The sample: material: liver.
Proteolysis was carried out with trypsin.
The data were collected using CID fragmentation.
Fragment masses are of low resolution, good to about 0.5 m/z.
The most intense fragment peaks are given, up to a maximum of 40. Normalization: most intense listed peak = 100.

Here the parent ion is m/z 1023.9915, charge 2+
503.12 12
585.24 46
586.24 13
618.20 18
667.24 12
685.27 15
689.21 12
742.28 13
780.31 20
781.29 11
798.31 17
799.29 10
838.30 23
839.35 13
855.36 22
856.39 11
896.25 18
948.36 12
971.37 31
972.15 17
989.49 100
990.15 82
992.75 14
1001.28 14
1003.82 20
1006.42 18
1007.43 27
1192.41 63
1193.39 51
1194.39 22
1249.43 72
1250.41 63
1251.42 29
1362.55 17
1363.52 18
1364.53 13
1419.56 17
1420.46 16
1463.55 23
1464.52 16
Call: [Carbamidomethyl]-SLGVAAEGLPDQYADGEAAR
Estimated confidence: very low, 15%
Other candidates: SLGVAAEGLPD[Carbamidomethyl]QYADGEAAR - very low, 10%
The fragments leave the site open.
Peak labels (first sequence):
503.12 12 y5+
585.24 46 ?
586.24 13 ?
618.20 18 y6+
667.24 12 b7-H2O+
685.27 15 b7+
689.21 12 y7+
742.28 13 b8+
780.31 20 ?
781.29 11 ?
798.31 17 ?
799.29 10 ?
838.30 23 ?
839.35 13 ?
855.36 22 b9+
856.39 11 b9+ iso1
896.25 18 ?
948.36 12 ?
971.37 31 ?
972.15 17 ?
989.49 100 ?
990.15 82 ?
992.75 14 ?
1001.28 14 ?
1003.82 20 ?
1006.42 18 ?
1007.43 27 ?
1192.41 63 y11+
1193.39 51 y11+ iso1
1194.39 22 ?
1249.43 72 ?
1250.41 63 ?
1251.42 29 ?
1362.55 17 y13+
1363.52 18 y13+ iso1
1364.53 13 ?
1419.56 17 ?
1420.46 16 ?
1463.55 23 ?
1464.52 16 ?